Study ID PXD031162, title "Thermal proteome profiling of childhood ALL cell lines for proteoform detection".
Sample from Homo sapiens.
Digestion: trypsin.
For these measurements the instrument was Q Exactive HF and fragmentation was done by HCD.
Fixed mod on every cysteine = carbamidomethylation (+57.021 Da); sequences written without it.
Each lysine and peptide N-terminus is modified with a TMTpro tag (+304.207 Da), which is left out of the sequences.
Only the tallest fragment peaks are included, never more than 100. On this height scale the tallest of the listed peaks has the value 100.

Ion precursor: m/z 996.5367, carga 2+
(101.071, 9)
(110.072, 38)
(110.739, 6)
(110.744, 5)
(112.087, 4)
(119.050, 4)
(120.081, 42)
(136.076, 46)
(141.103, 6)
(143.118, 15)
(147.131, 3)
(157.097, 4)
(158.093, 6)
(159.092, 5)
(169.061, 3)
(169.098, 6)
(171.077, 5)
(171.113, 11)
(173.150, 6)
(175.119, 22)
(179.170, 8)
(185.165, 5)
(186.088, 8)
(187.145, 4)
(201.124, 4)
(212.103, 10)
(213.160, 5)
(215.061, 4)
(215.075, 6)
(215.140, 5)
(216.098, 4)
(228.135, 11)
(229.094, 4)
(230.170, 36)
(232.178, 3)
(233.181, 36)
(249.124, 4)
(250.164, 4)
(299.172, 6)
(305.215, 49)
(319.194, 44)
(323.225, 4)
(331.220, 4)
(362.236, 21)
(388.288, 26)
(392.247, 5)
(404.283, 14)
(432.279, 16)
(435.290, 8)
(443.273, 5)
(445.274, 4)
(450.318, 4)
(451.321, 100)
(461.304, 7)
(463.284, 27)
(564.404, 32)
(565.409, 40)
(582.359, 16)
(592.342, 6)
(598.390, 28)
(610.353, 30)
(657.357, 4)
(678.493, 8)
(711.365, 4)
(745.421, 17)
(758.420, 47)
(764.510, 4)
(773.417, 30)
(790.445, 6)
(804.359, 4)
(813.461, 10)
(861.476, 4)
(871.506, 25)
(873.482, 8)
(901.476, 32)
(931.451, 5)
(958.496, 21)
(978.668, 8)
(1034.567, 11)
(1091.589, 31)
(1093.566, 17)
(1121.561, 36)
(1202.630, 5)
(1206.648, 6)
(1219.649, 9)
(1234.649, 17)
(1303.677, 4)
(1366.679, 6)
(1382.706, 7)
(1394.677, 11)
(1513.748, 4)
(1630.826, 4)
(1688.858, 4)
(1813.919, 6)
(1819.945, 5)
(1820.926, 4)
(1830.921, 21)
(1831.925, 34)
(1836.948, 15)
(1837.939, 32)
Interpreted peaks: 451.321 (y1 +K), 598.390 (y2 +F), 758.420 (y3 +C), 871.506 (y4 +L), 1034.567 (y5 +Y), 1091.589 (y6 +G), 1219.649 (y7 +Q), 1382.706 (y8 +Y), 1630.826 (y10 +TF), 362.236 (b1 +G), 463.284 (b2 +T), 610.353 (b3 +F), 773.417 (b4 +Y), 901.476 (b5 +Q), 958.496 (b6 +G), 1121.561 (b7 +Y), 1234.649 (b8 +L), 1394.677 (b9 +C), 1202.630 (y7-NH3), 445.274 (b2-H2O), 592.342 (b3-H2O), 435.290 (a2), 582.359 (a3), 745.421 (a4), 873.482 (a5), 1093.566 (a7), 1206.648 (a8), 1366.679 (a9), 158.093 (int. QG-CO), 186.088 (int. QG), 249.124 (int. TF), 101.071 (immonium Q), 120.081 (immonium F), 136.076 (immonium Y), 305.215 (intact tag)
Call: GTFYQGYLCFK, secure
Mods: only the fixed ones | Elemental formula: C82[13C]14H140N16[15N]4O23S | Calculated monoisotopic mass: 1991.0472 Da | Bonds covered: 10 of 10 | Source protein: Guanine nucleotide exchange factor VAV3 (VAV3, Q9UKW4) | Location: 536-546 | Protein's organism: Homo sapiens | Order not shown by the fragments: none